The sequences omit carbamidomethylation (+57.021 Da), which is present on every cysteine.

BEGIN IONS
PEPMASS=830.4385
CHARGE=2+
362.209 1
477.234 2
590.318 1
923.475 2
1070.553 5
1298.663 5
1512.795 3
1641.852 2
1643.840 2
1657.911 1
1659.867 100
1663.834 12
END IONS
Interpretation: FK[+86.0368]DIFQEIYDKK, 40%
Neutral mass: 1658.862 Da
Assignments:
* 923.475 = y7
* 1070.553 = y8
* 1298.663 = y10
* 1512.795 = y11
* 362.209 = b2
* 477.234 = b3
* 590.318 = b4
* 1659.867 = precursor

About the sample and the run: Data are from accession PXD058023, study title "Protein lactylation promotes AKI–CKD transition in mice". Sample: Mus musculus. Sample details: material: kidney. enzyme=trypsin. Instrument of acquisition: timsTOF Pro. The software merged each recognised isotope cluster into one peak at charge 1.